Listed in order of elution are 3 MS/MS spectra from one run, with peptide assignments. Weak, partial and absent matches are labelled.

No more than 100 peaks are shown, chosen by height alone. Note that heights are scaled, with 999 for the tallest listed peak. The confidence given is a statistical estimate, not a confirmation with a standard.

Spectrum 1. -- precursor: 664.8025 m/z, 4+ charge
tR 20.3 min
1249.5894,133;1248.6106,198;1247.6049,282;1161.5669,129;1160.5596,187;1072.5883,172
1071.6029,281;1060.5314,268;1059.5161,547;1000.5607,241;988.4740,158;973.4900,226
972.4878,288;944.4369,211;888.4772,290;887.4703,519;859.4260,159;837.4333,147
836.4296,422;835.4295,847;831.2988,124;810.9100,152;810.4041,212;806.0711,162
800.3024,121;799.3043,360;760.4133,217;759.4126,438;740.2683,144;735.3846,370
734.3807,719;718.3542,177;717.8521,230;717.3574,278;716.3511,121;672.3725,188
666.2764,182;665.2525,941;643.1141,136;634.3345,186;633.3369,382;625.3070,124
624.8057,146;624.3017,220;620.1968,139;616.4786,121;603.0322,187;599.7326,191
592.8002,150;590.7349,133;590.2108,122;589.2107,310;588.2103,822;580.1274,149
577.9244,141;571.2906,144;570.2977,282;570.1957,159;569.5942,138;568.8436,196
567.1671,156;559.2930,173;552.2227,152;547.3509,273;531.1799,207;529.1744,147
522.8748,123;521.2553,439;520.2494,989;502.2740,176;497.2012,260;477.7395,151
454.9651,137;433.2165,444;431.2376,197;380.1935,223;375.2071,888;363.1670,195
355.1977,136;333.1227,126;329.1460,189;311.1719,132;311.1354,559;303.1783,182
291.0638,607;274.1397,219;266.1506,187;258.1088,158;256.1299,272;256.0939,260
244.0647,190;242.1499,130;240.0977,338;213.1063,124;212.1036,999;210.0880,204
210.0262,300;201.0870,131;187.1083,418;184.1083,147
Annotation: nothing assigned
Ranked matches: no confident match

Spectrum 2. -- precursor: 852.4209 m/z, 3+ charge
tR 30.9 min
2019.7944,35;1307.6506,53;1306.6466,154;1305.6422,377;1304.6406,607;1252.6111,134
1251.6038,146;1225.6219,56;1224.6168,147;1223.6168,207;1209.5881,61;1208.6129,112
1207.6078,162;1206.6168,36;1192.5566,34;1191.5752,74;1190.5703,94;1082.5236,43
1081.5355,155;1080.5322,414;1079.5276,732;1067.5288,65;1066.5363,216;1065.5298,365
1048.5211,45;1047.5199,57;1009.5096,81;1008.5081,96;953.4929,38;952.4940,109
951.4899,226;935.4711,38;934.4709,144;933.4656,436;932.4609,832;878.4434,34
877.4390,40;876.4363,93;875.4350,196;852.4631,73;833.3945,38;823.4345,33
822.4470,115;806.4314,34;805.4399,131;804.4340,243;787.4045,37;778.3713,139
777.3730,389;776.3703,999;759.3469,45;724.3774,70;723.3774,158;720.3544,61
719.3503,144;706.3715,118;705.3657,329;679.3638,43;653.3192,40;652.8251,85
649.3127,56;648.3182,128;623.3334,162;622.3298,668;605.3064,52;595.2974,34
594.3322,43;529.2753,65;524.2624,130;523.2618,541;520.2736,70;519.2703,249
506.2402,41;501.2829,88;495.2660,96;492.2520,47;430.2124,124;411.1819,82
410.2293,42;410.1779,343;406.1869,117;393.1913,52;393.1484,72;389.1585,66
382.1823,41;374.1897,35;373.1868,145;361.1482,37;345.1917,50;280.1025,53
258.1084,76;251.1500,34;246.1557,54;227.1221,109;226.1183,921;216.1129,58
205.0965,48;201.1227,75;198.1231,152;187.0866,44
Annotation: 246.1557: y2 +AR | 406.1869: y3 +C(cam) | 519.2703: y4 +I | 648.3182: y5 +E | 719.3503: y6 +A | 776.3703: y7 +G | 875.4350: y8 +V | 932.4609: y9 +G | 1079.5276: y10 +F | 1304.6406: y12 +PQ | 652.8251: y12++ | 410.1779: b3 +(cam)-TNH | 523.2618: b4 +L | 622.3298: b5 +V | 723.3774: b6 +T | 822.4470: b7 +V | 951.4899: b8 +E | 1008.5081: b9 +G | 1065.5298: b10 +G | 1251.6038: b11 +W | 389.1585: y3-NH3 | 759.3469: y7-NH3 | 1190.5703: y11-NH3 | 595.2974: y11-H2O++ | 393.1484: b3-NH3 | 506.2402: b4-NH3 | 605.3064: b5-NH3 | 705.3657: b6-H2O | 804.4340: b7-H2O | 1047.5199: b10-H2O | 382.1823: a3 | 495.2660: a4 | 594.3322: a5 | 1223.6168: a11 | 198.1231: internal PQ-CO | 201.1227: internal VT | 205.0965: internal FG | 226.1183: internal PQ | 251.1500: internal HL | 258.1084: internal GAE | 373.1868: internal PQF | 529.2753: internal PQFGV | 227.1221: internal PQ M+1 | 374.1897: internal PQF M+1 | 411.1819: b3 M+1 | 520.2736: y4 M+1 | 524.2624: b4 M+1 | 623.3334: b5 M+1 | 706.3715: b6-H2O M+1 | 720.3544: y6 M+1 | 724.3774: b6 M+1 | 777.3730: y7 M+1 | 778.3713: y7 M+2 | 805.4399: b7-H2O M+1 | 876.4363: y8 M+1 | 877.4390: y8 M+2 | 878.4434: y8 M+3 | 933.4656: y9 M+1 | 934.4709: y9 M+2 | 935.4711: y9 M+3 | 952.4940: b8 M+1 | 953.4929: b8 M+2 | 1009.5096: b9 M+1 | 1048.5211: b10-H2O M+1 | 1066.5363: b10 M+1 | 1080.5322: y10 M+1 | 1081.5355: y10 M+2 | 1191.5752: y11-NH3 M+1 | 1224.6168: a11 M+1 | 1225.6219: a11 M+2 | 1252.6111: b11 M+1 | 1305.6422: y12 M+1 | 1306.6466: y12 M+2 | 1307.6506: y12 M+3
Ranked matches:
1. (cam)-TNHLVTVEGGWPQFGVGAEIC(cam)AR, probability 0.60
2. TNH(cam)LVTVEGGWPQFGVGAEIC(cam)AR, probability 0.10
Positional isomers that this scan does not fully resolve.

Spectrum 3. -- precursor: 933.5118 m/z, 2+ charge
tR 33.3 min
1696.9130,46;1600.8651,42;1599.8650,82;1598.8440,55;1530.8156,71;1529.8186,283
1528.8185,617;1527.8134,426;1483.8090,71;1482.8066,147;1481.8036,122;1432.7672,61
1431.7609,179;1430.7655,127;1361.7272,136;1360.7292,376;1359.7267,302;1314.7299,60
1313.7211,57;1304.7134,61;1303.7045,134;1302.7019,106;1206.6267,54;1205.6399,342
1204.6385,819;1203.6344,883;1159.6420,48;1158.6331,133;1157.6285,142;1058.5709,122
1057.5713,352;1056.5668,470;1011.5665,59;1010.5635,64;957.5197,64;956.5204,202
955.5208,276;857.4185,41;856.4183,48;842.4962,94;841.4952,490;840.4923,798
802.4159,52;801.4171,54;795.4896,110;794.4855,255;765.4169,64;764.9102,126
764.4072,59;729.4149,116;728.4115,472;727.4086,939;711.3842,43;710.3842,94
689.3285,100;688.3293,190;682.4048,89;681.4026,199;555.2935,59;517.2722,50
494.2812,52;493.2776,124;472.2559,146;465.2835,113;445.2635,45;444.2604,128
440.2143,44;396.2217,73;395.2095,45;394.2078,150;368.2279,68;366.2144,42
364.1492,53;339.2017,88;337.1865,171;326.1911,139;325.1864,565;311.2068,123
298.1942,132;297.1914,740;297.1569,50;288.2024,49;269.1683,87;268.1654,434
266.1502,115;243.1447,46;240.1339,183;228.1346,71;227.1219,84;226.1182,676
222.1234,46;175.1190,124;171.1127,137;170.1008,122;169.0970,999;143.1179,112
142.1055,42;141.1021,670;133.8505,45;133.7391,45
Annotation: 175.1190: y1 +R | 288.2024: y2 +I | 517.2722: y4 +S(fo)N | 727.4086: y6 +PI | 840.4923: y7 +I | 955.5208: y8 +D | 1056.5668: y9 +T | 1203.6344: y10 +F | 1302.7019: y11 +V | 1359.7267: y12 +G | 1430.7655: y13 +A | 1527.8134: y14 +P | 764.4072: y14++ | 1598.8440: y15 +A | 171.1127: b2 +VA | 268.1654: b3 +P | 339.2017: b4 +A | 710.3842: y6-NH3 | 143.1179: a2 | 311.2068: a4 | 226.1182: internal PAG | 228.1346: internal AGV | 240.1339: internal APA | 266.1502: internal PAP | 297.1569: internal APAG | 325.1864: internal PAGV | 337.1865: internal APAP | 364.1492: internal FTD | 394.2078: internal PAPAG | 440.2143: internal PIS(fo)N | 472.2559: internal PAGVF | 493.2776: internal PAPAGV | 227.1219: internal PAG M+1 | 269.1683: b3 M+1 | 326.1911: internal PAGV M+1 | 395.2095: internal PAPAG M+1 | 494.2812: internal PAPAGV M+1 | 711.3842: y6-NH3 M+1 | 728.4115: y6 M+1 | 729.4149: y6 M+2 | 841.4952: y7 M+1 | 842.4962: y7 M+2 | 956.5204: y8 M+1 | 957.5197: y8 M+2 | 1057.5713: y9 M+1 | 1058.5709: y9 M+2 | 1204.6385: y10 M+1 | 1205.6399: y10 M+2 | 1303.7045: y11 M+1 | 1304.7134: y11 M+2 | 1360.7292: y12 M+1 | 1361.7272: y12 M+2 | 1431.7609: y13 M+1 | 1432.7672: y13 M+2 | 1528.8185: y14 M+1 | 1529.8186: y14 M+2 | 1530.8156: y14 M+3
Ranked matches:
1. VAPAPAGVFTDIPIS(fo)NIR, probability 0.90

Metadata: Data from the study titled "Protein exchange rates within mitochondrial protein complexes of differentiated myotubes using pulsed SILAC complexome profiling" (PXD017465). Source organism: Mus musculus. Differentiated mouse C2C12 myotubes were pulse-labelled with heavy SILAC amino acids for 6 or 7 hours. Mitochondrial complexes were separated by blue native PAGE and the gel was cut into 48 slices, to measure protein exchange rates within mitochondrial complexes. Experimental condition: strain: C2C12; material: differentiated myotubes, mitochondrial fraction; treatment: pulsed SILAC heavy arginine and lysine; time: 7 hours labelling. Protein digestion was performed with trypsin. Instrument: Q Exactive, HCD.